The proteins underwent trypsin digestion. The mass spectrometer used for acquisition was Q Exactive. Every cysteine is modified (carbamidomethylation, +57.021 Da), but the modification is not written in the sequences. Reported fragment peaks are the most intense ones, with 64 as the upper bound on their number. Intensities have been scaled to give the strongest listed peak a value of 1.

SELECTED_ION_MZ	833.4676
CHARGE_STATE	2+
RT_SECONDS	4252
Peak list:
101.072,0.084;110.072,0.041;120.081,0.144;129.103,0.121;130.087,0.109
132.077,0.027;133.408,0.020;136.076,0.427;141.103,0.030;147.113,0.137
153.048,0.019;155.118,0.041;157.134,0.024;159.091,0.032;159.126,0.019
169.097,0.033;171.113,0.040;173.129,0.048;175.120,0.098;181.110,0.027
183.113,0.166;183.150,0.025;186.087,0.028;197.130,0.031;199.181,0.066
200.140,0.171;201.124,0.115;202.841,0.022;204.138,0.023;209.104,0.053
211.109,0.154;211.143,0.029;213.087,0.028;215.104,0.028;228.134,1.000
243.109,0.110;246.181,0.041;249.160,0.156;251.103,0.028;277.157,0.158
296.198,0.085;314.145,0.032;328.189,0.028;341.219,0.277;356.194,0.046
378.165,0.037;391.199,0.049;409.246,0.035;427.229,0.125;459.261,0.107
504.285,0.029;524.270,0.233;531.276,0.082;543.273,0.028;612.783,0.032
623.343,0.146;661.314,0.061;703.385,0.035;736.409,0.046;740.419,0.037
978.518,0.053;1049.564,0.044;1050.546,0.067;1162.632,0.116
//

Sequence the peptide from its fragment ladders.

Precursor record: m/z 833.4676 | charge 2+ | neutral mass 1664.921 Da.

y ions in order from the C-terminus, measured from water plus a proton (19.018):
y1 147.113: +128.095 = K
y2 246.181: +99.068 = V
y3 409.246: +163.065 = Y
y4 524.270: +115.024 = D
y5 623.343: +99.073 = V
y ion 978.518: +355.175 = a gap (residues unknown)
y ion 1049.564: +71.046 = A
y ion 1162.632: +113.068 = L/I
Last y ion to whole peptide (MH+): 503.30 = a gap (residues unknown)

b ladder from the N-terminus, baseline proton = 1.007:
b2 228.134: +227.127 = a mass that would fit A + R, or L/I + N, or Q + V
b3 341.219: +113.085 = L/I
b4 504.285: +163.066 = Y

That gives <227.127>LYLA<355.175>VDYVK; these steps do not settle the rest. I and L are not distinguished.

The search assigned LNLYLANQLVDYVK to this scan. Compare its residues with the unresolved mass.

227.127 = LN (calculated 227.127)
355.175 = NQL (calculated 355.186)
Calculated mass 1664.914 Da; observed 1664.921 Da.

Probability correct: 99%
Assignments: 228.134 = b2, 136.076 = immonium Y, 341.219 = b3, 524.270 = y4, 200.140 = a2, 277.157 = int(LY), 249.160 = int(LY-CO), 211.109 = b2-NH3, 623.343 = y5, 147.113 = y1, 427.229 = int(LANQ), 129.103 = y1-H2O, 1162.632 = y10, 243.109 = int(NQ), 130.087 = y1-NH3, 101.072 = immonium Q, 978.518 = y8, 391.199 = int(NLY), 356.194 = int(NQL), 1049.564 = y9, 246.181 = y2, 378.165 = int(VDY), 409.246 = y3, 314.145 = int(ANQ), 504.285 = b4, 186.087 = int(AN), 215.104 = int(VD), 328.189 = int(LVD)